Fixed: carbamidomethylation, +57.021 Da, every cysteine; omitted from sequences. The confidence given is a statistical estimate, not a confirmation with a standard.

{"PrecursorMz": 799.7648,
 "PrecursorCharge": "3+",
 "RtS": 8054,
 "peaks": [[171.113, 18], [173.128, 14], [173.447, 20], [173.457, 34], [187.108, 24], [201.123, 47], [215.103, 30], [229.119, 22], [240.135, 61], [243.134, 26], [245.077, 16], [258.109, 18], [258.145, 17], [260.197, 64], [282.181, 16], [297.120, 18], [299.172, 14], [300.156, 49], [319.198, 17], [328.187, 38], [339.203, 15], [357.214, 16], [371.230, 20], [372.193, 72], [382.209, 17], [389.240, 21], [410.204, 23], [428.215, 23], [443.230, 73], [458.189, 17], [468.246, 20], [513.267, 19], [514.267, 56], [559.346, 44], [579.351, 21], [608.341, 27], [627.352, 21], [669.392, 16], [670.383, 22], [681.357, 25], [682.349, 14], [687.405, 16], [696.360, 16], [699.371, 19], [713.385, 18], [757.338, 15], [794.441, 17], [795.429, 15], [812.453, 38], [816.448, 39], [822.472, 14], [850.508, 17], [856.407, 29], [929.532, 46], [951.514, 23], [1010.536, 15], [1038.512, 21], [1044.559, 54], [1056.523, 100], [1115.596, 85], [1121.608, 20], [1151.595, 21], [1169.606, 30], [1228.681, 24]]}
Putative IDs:
- LSVGLENVEDIIADLEQGLEKI [confident]
Elemental formula: C105H177N25O38; Intensity explained: 65%; From protein: L-methionine gamma-lyase (FN1419, Q8RDT4); Location: 374-395; Measured neutral mass: 2396.273 Da; Order not fixed by the main ion series: L1-S2, V3-G4, L5-N7, E9-D10, G18-L19, K21-I22
Fragment ions:
* 171.113 = int. GL
* 173.128 = a2
* 187.108 = int. SV
* 201.123 = b2
* 229.119 = int. VE
* 240.135 = int. EK-H2O
* 243.134 = int. LE
* 245.077 = int. ED
* 258.109 = int. EQ
* 258.145 = int. EK
* 260.197 = y2
* 282.181 = b3-H2O
* 299.172 = int. QGL
* 300.156 = int. GLE
* 339.203 = b4-H2O
* 357.214 = b4
* 371.230 = y3-H2O
* 389.240 = y3
* 428.215 = int. LEQG
* 458.189 = int. NVED
* 514.267 = y9-NH3++
* 559.346 = y5
* 669.392 = y6-H2O
* 670.383 = y6-NH3
* 687.405 = y6
* 696.360 = b7-NH3
* 713.385 = b7
* 794.441 = b8-H2O
* 795.429 = b8-NH3
* 812.453 = b8
* 816.448 = y7
* 929.532 = y8
* 1038.512 = b10-H2O
* 1044.559 = y9
* 1056.523 = b10
* 1115.596 = y10
* 1151.595 = b11-H2O
* 1169.606 = b11
* 1228.681 = y11

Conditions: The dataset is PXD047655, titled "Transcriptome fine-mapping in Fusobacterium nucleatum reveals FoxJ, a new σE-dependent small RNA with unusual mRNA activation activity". Derived from Fusobacterium nucleatum subsp. nucleatum ATCC 23726. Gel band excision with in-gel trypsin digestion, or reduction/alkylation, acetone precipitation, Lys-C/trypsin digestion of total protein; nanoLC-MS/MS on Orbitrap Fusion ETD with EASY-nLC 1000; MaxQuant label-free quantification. Sample conditions: strain: ATCC 23726; material: cells; genome: NZ_CP028109.1. Proteolytic enzyme: trypsin. Instrument = Orbitrap Fusion; fragmentation = HCD.